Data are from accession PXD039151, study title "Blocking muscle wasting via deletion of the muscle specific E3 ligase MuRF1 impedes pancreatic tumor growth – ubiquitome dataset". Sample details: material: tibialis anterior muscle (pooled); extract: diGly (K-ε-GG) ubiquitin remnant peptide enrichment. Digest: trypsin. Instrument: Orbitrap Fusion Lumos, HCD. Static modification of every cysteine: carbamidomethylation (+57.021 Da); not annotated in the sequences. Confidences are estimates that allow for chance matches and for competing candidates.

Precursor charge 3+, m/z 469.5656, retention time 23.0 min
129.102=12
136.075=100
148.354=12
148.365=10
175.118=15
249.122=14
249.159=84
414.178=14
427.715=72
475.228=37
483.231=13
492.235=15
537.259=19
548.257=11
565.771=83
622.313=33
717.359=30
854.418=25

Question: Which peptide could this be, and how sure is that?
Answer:
1) YIFEHK(+114.04)GNER (confidence 99%)

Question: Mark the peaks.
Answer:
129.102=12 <?>
136.075=100 <imm(Y)>
148.354=12 <?>
148.365=10 <?>
175.118=15 <y1>
249.122=14 <?>
249.159=84 <a2>
414.178=14 <internal-FEH>
427.715=72 <y6(2+)>
475.228=37 <y4>
483.231=13 <y7-H2O(2+)>
492.235=15 <y7(2+)>
537.259=19 <?>
548.257=11 <?>
565.771=83 <y8(2+)>
622.313=33 <y9(2+)>
717.359=30 <y5>
854.418=25 <y6>

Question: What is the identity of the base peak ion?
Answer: The peak at m/z 136.075 is imm(Y): the immonium ion of tyrosine.